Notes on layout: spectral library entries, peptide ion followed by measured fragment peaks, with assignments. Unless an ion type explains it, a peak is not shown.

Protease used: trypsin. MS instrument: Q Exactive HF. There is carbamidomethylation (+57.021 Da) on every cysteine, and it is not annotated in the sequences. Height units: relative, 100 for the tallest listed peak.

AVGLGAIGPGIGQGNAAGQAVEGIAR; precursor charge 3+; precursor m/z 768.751
155.081 5 internal-GP
157.134 4 internal-AI-CO
171.112 19 b2
172.071 4 internal-GN
175.118 19 y1
185.129 4 internal-AI
186.087 23 internal-GQ
212.101 4 internal-GPG
228.134 51 b3
243.110 5 internal-GQG
246.155 20 y2
257.124 8 internal-NAA
299.171 25 internal-IGQ
300.154 5 internal-AVE
313.223 22 a4
325.184 6 internal-IGPG
328.161 5 internal-AAGQ
341.217 8 b4
342.215 5 y3-NH3
356.195 6 internal-GIGQ
398.238 9 b5
416.259 50 y4
441.281 17 a6
451.266 10 b6-H2O
469.280 39 b6
545.303 46 y5
564.352 7 b7-H2O
582.359 18 b7
644.372 54 y6
715.409 73 y7
833.436 7 y18²⁺
843.462 17 y8
900.488 100 y9
906.540 7 b11
971.526 54 y10
1042.557 16 y11
1156.602 7 y12
1213.630 23 y13
1398.710 17 y15
Reliability: 99%

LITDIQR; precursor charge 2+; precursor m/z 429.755
175.119 25 y1
187.144 2 internal-IT-CO
197.128 2 internal-IT-H2O
199.180 70 a2
215.139 2 internal-IT
217.081 2 internal-TD
227.175 13 b2
242.150 3 internal-IQ
286.150 10 y2-NH3
303.178 6 y2
312.154 1 internal-ITD-H2O
330.164 2 internal-ITD
399.234 3 y3-NH3
416.261 47 y3
531.289 16 y4
632.335 100 y5
727.415 2 y6-H2O
745.419 10 y6
Reliability: 98%

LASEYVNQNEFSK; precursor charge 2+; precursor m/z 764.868
157.134 50 a2
185.128 58 b2
189.087 12 internal-SE-CO
217.082 30 internal-SE
234.144 17 y2
254.149 13 b3-H2O
272.159 17 b3
380.145 17 internal-SEY
381.213 14 y3
383.190 9 b4-H2O
510.261 12 y4
624.300 31 y5
735.335 12 y6-NH3
752.368 13 y6
866.396 100 y7
965.466 45 y8
1128.522 50 y9
1344.612 34 y11
Reliability: 99%

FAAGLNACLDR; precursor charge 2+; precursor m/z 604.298
175.118 51 y1
191.117 72 a2
200.102 16 internal-AAG
219.112 88 b2
290.147 16 b3
403.229 16 y3
563.257 23 y4
634.299 26 y5
748.344 53 y6
918.441 69 b9
989.477 100 y9
Reliability: 99%